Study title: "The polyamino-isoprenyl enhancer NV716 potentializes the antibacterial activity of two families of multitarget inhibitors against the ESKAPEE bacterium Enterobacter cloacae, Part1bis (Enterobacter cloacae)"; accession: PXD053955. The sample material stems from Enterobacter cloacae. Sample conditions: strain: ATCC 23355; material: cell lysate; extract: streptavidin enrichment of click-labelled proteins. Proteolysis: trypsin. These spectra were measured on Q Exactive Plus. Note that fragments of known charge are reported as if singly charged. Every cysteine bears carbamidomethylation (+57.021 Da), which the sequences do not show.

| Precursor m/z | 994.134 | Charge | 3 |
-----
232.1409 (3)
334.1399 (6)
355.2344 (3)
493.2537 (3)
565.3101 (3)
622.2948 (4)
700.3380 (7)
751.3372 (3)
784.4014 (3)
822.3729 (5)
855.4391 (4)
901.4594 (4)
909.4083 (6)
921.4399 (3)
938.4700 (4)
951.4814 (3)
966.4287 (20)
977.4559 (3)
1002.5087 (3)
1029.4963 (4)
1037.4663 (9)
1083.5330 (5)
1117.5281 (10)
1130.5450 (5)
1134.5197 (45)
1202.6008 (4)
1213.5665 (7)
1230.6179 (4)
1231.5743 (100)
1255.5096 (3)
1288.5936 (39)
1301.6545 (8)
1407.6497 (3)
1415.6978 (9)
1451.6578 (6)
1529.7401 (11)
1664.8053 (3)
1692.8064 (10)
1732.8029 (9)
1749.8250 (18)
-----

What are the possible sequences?
AFDLGITHFDLANNYGPPAGSAEENFGR [99%]

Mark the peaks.
232.1409 -> y2+ | 334.1399 -> b3+ | 493.2537 -> y4+ | 622.2948 -> y5+ | 751.3372 -> y6+ | 822.3729 -> y7+ | 855.4391 -> b8+ | 909.4083 -> y8+ | 966.4287 -> y9+ | 1002.5087 -> b9+ | 1037.4663 -> y10+ | 1117.5281 -> b10+ | 1134.5197 -> y11+ | 1213.5665 -> y12-H2O+ | 1230.6179 -> b11+ | 1231.5743 -> y12+ | 1288.5936 -> y13+ | 1301.6545 -> b12+ | 1415.6978 -> b13+ | 1451.6578 -> y14+ | 1529.7401 -> b14+ | 1664.8053 -> a15+ | 1692.8064 -> b15+ | 1732.8029 -> b16-NH3+ | 1749.8250 -> b16+

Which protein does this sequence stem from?
Aldo/keto reductase (N5E88_10510, A0AA42QY24), residues 52 to 79 (not unique: other genes encoding it, 10).

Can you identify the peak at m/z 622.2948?
The ion y5+ gives the peak at m/z 622.2948; it corresponds to the last 5 residues (ENFGR), charge 1+.